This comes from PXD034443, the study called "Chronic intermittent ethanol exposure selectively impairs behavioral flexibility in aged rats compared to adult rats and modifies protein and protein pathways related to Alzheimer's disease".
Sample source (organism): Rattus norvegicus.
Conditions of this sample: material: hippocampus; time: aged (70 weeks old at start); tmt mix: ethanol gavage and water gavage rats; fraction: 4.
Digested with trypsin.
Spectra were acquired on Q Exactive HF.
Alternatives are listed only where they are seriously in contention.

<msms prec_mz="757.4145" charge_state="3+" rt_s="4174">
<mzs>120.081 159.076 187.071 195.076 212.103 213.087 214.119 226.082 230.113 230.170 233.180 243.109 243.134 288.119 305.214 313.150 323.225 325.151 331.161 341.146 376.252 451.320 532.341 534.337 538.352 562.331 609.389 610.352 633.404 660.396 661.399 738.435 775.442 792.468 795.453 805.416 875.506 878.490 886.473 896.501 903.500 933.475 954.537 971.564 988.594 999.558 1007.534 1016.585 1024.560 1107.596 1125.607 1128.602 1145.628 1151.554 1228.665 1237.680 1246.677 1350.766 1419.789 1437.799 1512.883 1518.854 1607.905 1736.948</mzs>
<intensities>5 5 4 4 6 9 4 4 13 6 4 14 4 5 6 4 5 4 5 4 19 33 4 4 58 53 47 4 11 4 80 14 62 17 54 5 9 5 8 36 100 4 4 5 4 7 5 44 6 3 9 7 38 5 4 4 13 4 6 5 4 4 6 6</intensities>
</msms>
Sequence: (tmtpro)-AWVNQLETQTGEASK(tmtpro)
Confidence: 0.99
Formula: C87[13C]14H162N22[15N]4O32 | Mass error: +0.8 ppm | Share of listed intensity explained: 86% | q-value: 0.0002 | Taxon: Rattus norvegicus | Residues the ladder does not order: none
Assignments: {"451.320": "y1", "538.352": "y2", "609.389": "y3", "738.435": "y4", "795.453": "y5", "896.501": "y6", "1024.560": "y7", "1125.607": "y8", "805.416": "y12++", "376.252": "b1", "562.331": "b2", "661.399": "b3", "775.442": "b4", "903.500": "b5", "1016.585": "b6", "1145.628": "b7", "1246.677": "b8", "878.490": "y6-H2O", "1007.534": "y7-NH3", "1107.596": "y8-H2O", "886.473": "b5-NH3", "999.558": "b6-NH3", "1128.602": "b7-NH3", "1228.665": "b8-H2O", "534.337": "a2", "633.404": "a3", "875.506": "a5", "988.594": "a6", "159.076": "TG internal", "187.071": "GE internal", "212.103": "TQ-H2O internal", "214.119": "VN internal", "230.113": "TQ internal", "243.109": "NQ internal", "243.134": "LE internal", "288.119": "TGE internal", "313.150": "TQT-H2O internal", "331.161": "TQT internal", "305.214": "cleaved tag"}